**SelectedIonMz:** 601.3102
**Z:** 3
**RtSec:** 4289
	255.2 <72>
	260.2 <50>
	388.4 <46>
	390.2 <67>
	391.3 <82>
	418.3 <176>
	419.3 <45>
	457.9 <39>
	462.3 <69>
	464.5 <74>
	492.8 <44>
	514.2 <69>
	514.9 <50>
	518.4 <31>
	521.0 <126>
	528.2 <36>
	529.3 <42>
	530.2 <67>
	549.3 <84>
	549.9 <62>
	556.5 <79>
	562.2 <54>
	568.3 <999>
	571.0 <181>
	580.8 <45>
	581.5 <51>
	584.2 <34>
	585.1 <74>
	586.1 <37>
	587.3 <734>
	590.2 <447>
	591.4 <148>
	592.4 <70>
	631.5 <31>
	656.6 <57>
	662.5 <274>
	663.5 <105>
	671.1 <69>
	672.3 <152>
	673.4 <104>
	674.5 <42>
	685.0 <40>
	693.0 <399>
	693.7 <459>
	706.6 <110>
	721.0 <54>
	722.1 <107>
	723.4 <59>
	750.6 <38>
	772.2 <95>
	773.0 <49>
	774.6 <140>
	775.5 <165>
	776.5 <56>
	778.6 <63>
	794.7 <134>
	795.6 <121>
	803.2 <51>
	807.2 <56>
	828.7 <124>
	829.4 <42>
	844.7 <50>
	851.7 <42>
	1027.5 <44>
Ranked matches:
1. (+43.01)-GPGYPQAEALLAEAMLK (80%)
2. something unlisted (20%)
What each peak is: 260.2 y2; 391.3 y3; 462.3 y4; 591.4 y5; 662.5 y6; 775.5 y7; 693.0 y13²⁺; 774.6 y14²⁺; 803.2 y15²⁺; 255.2 b3; 418.3 b4; 457.9 b9²⁺; 1027.5 b10; 571.0 b11²⁺; 706.6 b14²⁺; 772.2 b15²⁺; 828.7 b16²⁺; 419.3 b4 isotope; 592.4 y5 isotope; 663.5 y6 isotope; 776.5 y7 isotope

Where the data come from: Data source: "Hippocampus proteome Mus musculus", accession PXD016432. The sample derives from Mus musculus. The proteins had been digested by trypsin. Instrument: Orbitrap Fusion ETD, CID. MS2 resolution: low (0.5 m/z tolerance).